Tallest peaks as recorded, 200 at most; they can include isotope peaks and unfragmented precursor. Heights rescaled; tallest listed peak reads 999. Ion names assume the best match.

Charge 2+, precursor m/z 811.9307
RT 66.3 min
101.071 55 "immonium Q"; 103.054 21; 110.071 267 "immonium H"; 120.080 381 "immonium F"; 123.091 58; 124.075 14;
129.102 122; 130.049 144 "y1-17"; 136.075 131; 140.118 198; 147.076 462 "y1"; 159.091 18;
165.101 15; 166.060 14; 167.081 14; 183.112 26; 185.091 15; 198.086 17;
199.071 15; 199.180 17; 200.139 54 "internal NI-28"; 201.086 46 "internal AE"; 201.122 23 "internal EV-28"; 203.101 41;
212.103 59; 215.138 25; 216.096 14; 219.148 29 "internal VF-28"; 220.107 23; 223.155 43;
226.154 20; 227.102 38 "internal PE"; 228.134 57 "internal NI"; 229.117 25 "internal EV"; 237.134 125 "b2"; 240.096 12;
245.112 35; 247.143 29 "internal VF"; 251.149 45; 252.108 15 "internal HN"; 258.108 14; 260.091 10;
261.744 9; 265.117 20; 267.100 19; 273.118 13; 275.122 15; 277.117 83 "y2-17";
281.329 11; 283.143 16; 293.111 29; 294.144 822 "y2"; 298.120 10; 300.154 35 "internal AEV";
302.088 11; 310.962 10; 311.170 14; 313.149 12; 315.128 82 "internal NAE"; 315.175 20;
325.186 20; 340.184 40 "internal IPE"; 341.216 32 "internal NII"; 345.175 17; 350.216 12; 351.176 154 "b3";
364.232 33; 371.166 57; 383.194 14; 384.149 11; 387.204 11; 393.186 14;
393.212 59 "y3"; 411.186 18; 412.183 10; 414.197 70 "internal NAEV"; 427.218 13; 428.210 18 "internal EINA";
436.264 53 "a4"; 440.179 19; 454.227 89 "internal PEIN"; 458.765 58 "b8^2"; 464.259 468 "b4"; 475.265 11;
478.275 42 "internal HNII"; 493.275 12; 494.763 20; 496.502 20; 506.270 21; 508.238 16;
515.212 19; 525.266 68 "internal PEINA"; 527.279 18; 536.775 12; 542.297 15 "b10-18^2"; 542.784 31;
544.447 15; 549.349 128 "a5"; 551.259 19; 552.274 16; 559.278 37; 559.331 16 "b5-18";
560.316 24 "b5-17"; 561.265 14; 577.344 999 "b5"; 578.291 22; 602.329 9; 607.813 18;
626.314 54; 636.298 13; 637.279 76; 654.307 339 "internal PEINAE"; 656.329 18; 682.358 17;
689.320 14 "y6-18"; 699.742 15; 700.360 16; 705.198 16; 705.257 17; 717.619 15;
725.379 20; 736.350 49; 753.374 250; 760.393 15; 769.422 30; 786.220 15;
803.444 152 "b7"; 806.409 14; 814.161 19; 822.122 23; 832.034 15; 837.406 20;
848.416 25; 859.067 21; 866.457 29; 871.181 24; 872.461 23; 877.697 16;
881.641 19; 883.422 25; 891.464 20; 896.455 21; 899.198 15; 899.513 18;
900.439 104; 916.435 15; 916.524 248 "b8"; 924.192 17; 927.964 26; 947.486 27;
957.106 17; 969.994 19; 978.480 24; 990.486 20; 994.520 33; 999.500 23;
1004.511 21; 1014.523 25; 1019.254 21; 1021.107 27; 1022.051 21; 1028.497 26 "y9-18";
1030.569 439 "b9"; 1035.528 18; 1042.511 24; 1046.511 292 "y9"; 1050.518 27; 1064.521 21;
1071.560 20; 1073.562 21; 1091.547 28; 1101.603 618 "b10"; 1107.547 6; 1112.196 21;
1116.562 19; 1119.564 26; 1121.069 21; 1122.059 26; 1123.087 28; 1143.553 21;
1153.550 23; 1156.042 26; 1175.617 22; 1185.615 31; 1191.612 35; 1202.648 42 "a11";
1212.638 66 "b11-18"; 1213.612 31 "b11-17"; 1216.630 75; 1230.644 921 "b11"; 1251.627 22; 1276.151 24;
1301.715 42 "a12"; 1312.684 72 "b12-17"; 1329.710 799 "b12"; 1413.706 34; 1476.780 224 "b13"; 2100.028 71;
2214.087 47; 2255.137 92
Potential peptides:
- VHNIIPEINAEVFQ, secure
Precursor mass error: +0.3 ppm
Bonds covered: 11 of 13
Observed mass: 1621.847 Da

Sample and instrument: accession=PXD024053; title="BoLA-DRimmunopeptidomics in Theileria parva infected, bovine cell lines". In terms of species, the sample is from Bos taurus. No enzymatic digestion preceded the measurement of these peptides.